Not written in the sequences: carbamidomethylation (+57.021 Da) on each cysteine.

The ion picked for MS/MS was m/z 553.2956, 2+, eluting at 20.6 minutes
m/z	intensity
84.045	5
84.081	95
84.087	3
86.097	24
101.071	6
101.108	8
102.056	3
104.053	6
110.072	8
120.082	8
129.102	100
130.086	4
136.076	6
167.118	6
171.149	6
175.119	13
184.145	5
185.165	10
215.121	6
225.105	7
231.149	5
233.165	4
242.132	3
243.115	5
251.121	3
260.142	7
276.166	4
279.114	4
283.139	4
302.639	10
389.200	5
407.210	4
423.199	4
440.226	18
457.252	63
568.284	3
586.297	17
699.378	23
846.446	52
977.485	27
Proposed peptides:
1. KMFLEPGQR, probability 99%
Mods: none; Backbone bonds with an ion: 6 of 8; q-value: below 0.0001; From protein: Elongation factor Tu (EmuJ_000102600, A0A087VY79); Location: 404-412; Species: Echinococcus multilocularis; Precursor neutral mass: 1104.577 Da; Stretches of unproven order: P6-Q8
Peak labels:
* 175.119 = y1
* 457.252 = y4
* 586.297 = y5
* 699.378 = y6
* 846.446 = y7
* 977.485 = y8
* 260.142 = b2
* 407.210 = b3
* 440.226 = y4-NH3
* 568.284 = y5-H2O
* 242.132 = b2-H2O
* 243.115 = b2-NH3
* 389.200 = b3-H2O
* 101.108 = a1
* 251.121 = int. MF-CO
* 279.114 = int. MF
* 283.139 = int. PGQ
* 84.045 = imm E-H2O
* 84.081 = imm K-NH3
* 86.097 = imm L/I
* 101.071 = imm Q
* 102.056 = imm E
* 104.053 = imm M
* 120.082 = imm F

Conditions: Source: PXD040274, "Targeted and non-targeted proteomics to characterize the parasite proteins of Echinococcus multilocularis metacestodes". The sample under study is from Echinococcus multilocularis. Sample conditions: material: metacestode vesicle tissue; method: nanoLC C18, Q Exactive, data-dependent label-free. Protein cleavage by trypsin. Fragmentation method: HCD.